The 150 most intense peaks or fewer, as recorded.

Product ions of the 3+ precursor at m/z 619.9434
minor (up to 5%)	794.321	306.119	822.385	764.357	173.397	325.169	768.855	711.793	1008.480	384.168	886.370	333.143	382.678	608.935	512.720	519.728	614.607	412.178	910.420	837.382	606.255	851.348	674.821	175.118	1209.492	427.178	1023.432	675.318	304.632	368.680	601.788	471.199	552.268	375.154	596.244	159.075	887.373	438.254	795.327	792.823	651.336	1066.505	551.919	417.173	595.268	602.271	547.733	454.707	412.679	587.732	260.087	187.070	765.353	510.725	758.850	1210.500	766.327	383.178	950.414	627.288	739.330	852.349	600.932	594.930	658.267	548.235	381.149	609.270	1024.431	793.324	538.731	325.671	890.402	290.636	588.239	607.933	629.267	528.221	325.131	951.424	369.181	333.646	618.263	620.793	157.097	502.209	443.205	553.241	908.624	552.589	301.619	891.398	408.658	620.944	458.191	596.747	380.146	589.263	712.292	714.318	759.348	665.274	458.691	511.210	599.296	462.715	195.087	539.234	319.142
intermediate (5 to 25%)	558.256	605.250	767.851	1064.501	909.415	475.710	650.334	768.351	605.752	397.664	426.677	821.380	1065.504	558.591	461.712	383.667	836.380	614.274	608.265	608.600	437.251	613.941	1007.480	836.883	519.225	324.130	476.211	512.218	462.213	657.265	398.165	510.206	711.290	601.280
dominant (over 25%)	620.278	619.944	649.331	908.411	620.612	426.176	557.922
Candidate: GEHGEFHGVSGDPDYVR
Chance of being right: 99%
Modified residues: none; Mass error: +0.3 ppm; Cleavages seen: 15 of 16; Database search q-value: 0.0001; Protein: General stress protein 69 (yhdN3, A0A0D8FR33); Taxon: Ferrimicrobium acidiphilum; Precursor neutral mass: 1856.808 Da
Marked peaks: 175.12 is y1; 437.25 is y3; 649.33 is y5; 325.17 is y5 2+; 764.36 is y6; 382.68 is y6 2+; 821.38 is y7; 908.41 is y8; 454.71 is y8 2+; 1007.48 is y9; 1064.50 is y10; 601.28 is y11 2+; 674.82 is y12 2+; 739.33 is y13 2+; 767.85 is y14 2+; 836.38 is y15 2+; 557.92 is y15 3+; 600.93 is y16 3+; 187.07 is b2; 324.13 is b3; 381.15 is b4; 657.27 is b6; 794.32 is b7; 397.66 is b7 2+; 851.35 is b8; 426.18 is b8 2+; 950.41 is b9; 475.71 is b9 2+; 519.23 is b10 2+; 547.73 is b11 2+; 1209.49 is b12; 605.25 is b12 2+; 711.29 is b14 2+; 792.82 is b15 2+; 890.40 is y8-H2O; 758.85 is y14-H2O 2+; 306.12 is b3-H2O; 417.17 is b8-H2O 2+; 538.73 is b11-H2O 2+; 596.24 is b12-H2O 2+; 159.08 is a2; 629.27 is a6; 766.33 is a7; 613.94 is precursor-H2O 3+; 614.27 is precursor-NH3 3+; 619.94 is precursor 3+; 157.10 is int(GV); 195.09 is int(HG); 260.09 is int(SGD); 471.20 is int(HGEF); 325.13 is b3 M+1; 325.67 is y5 2+ M+1; 383.18 is y6 2+ M+1; 398.17 is b7 2+ M+1; 426.68 is b8 2+ M+1; 427.18 is b8 2+ M+2; 438.25 is y3 M+1; 476.21 is b9 2+ M+1; 519.73 is b10 2+ M+1; 539.23 is b11-H2O 2+ M+1; 548.24 is b11 2+ M+1; 558.26 is y15 3+ M+1; 558.59 is y15 3+ M+2; 596.75 is b12-H2O 2+ M+1; 605.75 is b12 2+ M+1; 606.26 is b12 2+ M+2; 614.61 is precursor-NH3 3+ M+1; 620.28 is precursor 3+ M+1; 620.61 is precursor 3+ M+2; 620.94 is precursor 3+ M+3; 650.33 is y5 M+1; 651.34 is y5 M+2; 658.27 is b6 M+1; 675.32 is y12 2+ M+1; 711.79 is b14 2+ M+1; 712.29 is b14 2+ M+2; 759.35 is y14-H2O 2+ M+1; 768.35 is y14 2+ M+1; 768.86 is y14 2+ M+2; 793.32 is b15 2+ M+1; 795.33 is b7 M+1; 822.39 is y7 M+1; 836.88 is y15 2+ M+1; 837.38 is y15 2+ M+2; 852.35 is b8 M+1; 891.40 is y8-H2O M+1; 909.42 is y8 M+1; 910.42 is y8 M+2; 951.42 is b9 M+1; 1008.48 is y9 M+1; 1065.50 is y10 M+1; 1066.51 is y10 M+2; 1210.50 is b12 M+1

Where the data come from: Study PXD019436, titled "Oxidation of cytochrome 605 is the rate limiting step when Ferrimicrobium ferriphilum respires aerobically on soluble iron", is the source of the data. Sample origin: Ferrimicrobium acidiphilum DSM 19497. Proteolysis was carried out with trypsin. Instrument used: Orbitrap Fusion. Fragmentation used: HCD.